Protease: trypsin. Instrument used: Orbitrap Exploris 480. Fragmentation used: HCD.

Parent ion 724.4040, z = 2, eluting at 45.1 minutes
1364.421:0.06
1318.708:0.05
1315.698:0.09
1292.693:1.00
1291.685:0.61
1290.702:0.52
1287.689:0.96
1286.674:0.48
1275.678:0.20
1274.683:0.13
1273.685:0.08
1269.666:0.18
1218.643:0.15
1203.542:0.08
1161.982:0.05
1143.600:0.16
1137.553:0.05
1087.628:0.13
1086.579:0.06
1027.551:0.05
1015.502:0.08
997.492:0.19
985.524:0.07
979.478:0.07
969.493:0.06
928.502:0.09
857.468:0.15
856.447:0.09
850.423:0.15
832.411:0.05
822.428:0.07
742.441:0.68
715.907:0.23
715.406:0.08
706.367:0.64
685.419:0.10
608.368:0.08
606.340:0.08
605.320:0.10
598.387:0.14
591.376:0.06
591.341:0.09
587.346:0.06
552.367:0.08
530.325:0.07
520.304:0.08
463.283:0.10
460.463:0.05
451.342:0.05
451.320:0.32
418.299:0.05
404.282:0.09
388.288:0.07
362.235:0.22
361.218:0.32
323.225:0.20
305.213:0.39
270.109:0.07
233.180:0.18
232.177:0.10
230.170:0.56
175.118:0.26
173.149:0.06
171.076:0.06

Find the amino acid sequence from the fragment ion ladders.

Neutral mass 1446.793 Da (precursor m/z 724.4040, 2+).

Starting from water plus a proton (19.018), the y series reads from the C-terminus:
y1 451.320: +432.302 = K(+304.21)
y2 598.387: +147.067 = F
y3 685.419: +87.032 = S
y4 742.441: +57.022 = G
y5 857.468: +115.027 = maybe D
y6 928.502: +71.034 = A
y7 985.524: +57.022 = G
y8 1086.579: +101.055 = T
Going from the last y ion to the whole peptide (MH+): 361.22 = G with the terminal +304.21

b series, N-terminal end first, starting from the mass of a proton (1.007):
b1 362.235: +361.228 = G with the terminal +304.21
b2 463.283: +101.048 = T
b3 520.304: +57.021 = G
b4 591.341: +71.037 = A
b5 706.367: +115.026 = maybe D
b7 850.423: +144.056 = possibly G + S (order not shown)
b8 997.492: +147.069 = F
Spacing between the final b ion and MH+ minus water: 432.30 = K(+304.21)

These singly charged ions give only part of the sequence: [TMTpro]-GTGA{115.026}GSFK[TMTpro].

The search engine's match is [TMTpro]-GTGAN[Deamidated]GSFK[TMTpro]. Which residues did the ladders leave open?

115.026 = N[Deamidated] (calculated 115.027)
Total: 1446.796 Da calculated, 1446.793 Da from the precursor.

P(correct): 99%
Matched peaks: y1 at 451.32; y2 at 598.39; y3 at 685.42; y4 at 742.44; y5 at 857.47; y6 at 928.50; y7 at 985.52; y8 at 1086.58; b1 at 362.24; b2 at 463.28; b3 at 520.30; b4 at 591.34; b5 at 706.37; b7 at 850.42; b8 at 997.49; b7-H2O at 832.41; b8-H2O at 979.48; a7 at 822.43; a8 at 969.49; prec-H2O(2+) at 715.41; intact tag at 305.21